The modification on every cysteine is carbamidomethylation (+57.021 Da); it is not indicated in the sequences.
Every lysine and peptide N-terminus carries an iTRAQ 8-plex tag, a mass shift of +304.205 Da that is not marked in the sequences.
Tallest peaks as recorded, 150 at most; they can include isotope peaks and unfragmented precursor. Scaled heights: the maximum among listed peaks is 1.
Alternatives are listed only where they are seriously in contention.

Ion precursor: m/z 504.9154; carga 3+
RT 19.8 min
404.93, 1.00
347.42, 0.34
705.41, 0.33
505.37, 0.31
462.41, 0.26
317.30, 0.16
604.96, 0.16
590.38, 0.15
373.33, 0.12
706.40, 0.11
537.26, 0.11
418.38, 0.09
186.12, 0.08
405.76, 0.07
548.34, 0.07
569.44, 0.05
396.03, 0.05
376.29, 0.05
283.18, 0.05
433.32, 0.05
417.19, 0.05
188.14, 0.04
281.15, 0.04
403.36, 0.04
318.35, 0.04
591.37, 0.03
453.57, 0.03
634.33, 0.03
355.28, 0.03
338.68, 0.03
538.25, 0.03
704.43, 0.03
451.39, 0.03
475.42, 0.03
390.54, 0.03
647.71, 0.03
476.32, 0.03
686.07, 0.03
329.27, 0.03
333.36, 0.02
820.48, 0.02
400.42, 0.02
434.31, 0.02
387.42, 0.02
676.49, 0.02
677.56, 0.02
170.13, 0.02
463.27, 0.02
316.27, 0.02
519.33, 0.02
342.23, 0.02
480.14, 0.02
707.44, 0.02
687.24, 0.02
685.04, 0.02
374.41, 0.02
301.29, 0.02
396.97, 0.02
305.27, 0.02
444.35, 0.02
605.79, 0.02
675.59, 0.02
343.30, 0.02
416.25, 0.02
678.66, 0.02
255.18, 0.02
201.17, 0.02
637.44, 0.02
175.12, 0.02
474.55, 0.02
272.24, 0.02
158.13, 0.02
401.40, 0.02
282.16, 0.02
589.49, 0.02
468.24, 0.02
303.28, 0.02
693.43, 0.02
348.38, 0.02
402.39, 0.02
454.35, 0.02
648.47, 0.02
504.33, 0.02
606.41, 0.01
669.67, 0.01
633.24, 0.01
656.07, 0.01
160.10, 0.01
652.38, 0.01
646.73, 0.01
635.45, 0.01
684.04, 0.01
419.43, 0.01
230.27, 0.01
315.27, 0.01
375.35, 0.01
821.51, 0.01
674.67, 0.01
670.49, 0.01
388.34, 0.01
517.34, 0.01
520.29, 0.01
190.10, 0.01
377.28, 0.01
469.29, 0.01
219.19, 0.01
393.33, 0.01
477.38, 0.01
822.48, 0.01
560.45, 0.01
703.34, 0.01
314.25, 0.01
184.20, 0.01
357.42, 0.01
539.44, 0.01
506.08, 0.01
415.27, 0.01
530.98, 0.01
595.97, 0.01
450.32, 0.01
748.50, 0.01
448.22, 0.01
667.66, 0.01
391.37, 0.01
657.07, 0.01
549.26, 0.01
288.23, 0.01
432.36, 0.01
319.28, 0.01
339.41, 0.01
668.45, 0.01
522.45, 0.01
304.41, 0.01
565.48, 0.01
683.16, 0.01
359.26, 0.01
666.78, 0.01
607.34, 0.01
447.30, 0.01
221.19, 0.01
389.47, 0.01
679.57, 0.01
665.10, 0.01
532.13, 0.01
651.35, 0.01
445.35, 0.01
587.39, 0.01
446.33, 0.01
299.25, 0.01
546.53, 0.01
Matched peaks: 537.26 = y4, 347.42 = y5²⁺ +R, 404.93 = y6²⁺ +D, 462.41 = y7²⁺ +D, 548.34 = y9²⁺ +GD, 418.38 = b1 +I, 475.42 = b2 +G, 590.38 = b3 +D, 705.41 = b4 +D, 820.48 = b5 +D, 419.43 = b1 13C, 538.25 = y4 13C, 591.37 = b3 13C, 706.40 = b4 13C, 821.51 = b5 13C
Interpretation: IGDDDRGSW[Dioxidation]R 0.90
Modifications: dioxidation on W9 | Formula: C55[13C]7H97N20[15N]O23 | Calculated mass: 1511.7271 Da | Precursor mass error: -1.8 ppm | Bond coverage: 6 of 9 | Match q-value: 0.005 | Protein match: Eukaryotic translation initiation factor 3 subunit A (Eif3a, Q1JU68) | Neutral mass: 1511.724 Da | Order not fixed by the main ion series: G7-R10

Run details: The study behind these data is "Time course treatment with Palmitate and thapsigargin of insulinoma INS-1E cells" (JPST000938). This sample is of Rattus rattus origin. Sample details: material: INS-1E insulinoma cells; strain: INS-1E. Protease used: trypsin. Mass spectrometer: LTQ Orbitrap Velos. Fragmentation method: CID. Fragments were measured at unit resolution, so match them within 0.5 m/z.